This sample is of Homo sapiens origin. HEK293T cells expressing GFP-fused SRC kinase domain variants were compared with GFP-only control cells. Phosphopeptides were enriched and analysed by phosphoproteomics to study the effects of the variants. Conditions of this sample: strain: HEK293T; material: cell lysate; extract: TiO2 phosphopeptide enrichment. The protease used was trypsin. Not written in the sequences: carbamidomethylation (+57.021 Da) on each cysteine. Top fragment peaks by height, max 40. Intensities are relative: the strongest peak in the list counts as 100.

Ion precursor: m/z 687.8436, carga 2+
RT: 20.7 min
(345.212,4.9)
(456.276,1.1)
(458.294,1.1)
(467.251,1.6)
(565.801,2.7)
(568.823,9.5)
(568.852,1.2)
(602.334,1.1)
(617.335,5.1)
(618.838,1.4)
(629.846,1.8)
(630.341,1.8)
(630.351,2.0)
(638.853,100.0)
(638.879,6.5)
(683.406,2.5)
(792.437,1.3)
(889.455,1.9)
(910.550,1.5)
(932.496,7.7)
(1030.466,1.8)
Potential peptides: {"AS[Phospho]PEARPQIPTK": "99%"}
Formula: C56H96N17O21P | Precursor error: +1.6 ppm | Intensity explained: 83% | Backbone bonds with an ion: 5 of 11 | Protein: MICAL-like protein 1 (MICALL1, Q8N3F8) | Location: 272-283 | Order not fixed by the main ion series: A1-S2, P3-E4, A5-R6, P7-Q8, P10-K12
Peak annotations:
(345.212,4.9) (y3)
(456.276,1.1) (none)
(458.294,1.1) (y4)
(467.251,1.6) (none)
(565.801,2.7) (b11-H3PO4^2+)
(568.823,9.5) (y10^2+)
(568.852,1.2) (none)
(602.334,1.1) (none)
(617.335,5.1) (none)
(618.838,1.4) (none)
(629.846,1.8) (none)
(630.341,1.8) (none)
(630.351,2.0) (none)
(638.853,100.0) (parent-H3PO4^2+)
(638.879,6.5) (none)
(683.406,2.5) (y6)
(792.437,1.3) (none)
(889.455,1.9) (none)
(910.550,1.5) (y8)
(932.496,7.7) (b9-H3PO4)
(1030.466,1.8) (b9)